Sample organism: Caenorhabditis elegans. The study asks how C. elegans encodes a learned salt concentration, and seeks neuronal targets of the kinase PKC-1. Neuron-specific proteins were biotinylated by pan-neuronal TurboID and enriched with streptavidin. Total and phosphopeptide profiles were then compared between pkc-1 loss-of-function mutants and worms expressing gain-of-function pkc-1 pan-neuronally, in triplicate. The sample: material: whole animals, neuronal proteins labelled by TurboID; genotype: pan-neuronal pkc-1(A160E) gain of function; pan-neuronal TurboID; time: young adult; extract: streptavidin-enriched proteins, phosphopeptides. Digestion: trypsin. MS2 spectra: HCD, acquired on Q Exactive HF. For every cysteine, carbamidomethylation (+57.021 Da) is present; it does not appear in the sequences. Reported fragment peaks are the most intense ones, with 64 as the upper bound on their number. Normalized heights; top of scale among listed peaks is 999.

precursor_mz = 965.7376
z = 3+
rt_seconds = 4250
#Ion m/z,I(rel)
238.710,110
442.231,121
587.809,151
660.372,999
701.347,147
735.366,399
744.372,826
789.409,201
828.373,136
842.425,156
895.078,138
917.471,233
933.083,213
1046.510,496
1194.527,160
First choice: EFDKNDS[Phospho]ES[Phospho]PVPSEKEQEPTTVSR
Match probability: 0.80
Competing matches: EFDKNDSES[Phospho]PVPS[Phospho]EKEQEPTTVSR (0.10)
The peaks do not settle the modification site.
Protein: AO13 ankyrin (unc-44, Q17343)
Location: 3391-3414
Organism: Caenorhabditis elegans
Observed mass: 2894.191 Da
Ion assignments under the best match: 442.231 (int. PSEK), 587.809 (y_10 2+), 660.372 (y_6), 735.366 (y_13-H2O 2+), 744.372 (y_13 2+), 789.409 (y_7), 842.425 (y_15 2+), 917.471 (y_8), 933.083 (prec-H3PO4 3+), 1046.510 (y_9)